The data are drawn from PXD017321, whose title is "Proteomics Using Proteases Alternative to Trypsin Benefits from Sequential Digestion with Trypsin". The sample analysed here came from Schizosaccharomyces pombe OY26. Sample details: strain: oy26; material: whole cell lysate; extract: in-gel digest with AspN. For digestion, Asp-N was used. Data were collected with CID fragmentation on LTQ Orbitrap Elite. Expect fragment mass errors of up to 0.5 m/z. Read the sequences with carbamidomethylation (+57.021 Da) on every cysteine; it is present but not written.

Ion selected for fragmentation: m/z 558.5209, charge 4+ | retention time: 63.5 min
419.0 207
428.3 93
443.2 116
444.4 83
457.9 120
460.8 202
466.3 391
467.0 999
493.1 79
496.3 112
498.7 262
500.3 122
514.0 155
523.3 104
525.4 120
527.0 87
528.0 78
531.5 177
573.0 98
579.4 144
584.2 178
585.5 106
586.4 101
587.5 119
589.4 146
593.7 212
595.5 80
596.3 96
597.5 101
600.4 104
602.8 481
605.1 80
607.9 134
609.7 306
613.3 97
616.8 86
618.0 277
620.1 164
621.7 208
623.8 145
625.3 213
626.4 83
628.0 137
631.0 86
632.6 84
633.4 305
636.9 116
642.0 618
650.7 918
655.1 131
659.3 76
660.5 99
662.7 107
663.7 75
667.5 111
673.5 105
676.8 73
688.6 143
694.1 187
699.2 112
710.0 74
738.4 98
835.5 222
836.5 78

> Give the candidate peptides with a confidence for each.
DHGSHCKSYINPPIEQIVH - fairly confident

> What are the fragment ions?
[(467.0, "y8 2+"), (650.7, "b11 2+"), (466.3, "b12 3+"), (835.5, "y7"), (625.3, "y5"), (694.1, "b6"), (496.3, "y4"), (738.4, "y6"), (626.4, "y5 iso1"), (836.5, "y7 iso1")]

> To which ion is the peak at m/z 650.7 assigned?
m/z 650.7: b11 2+, the first 11 residues (DHGSHCKSYIN), charge 2+.

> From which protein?
Nucleoporin pom152 (pom152, O94385), residues 1134 to 1152.

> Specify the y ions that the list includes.
y4, y5, y6, y7 and y8.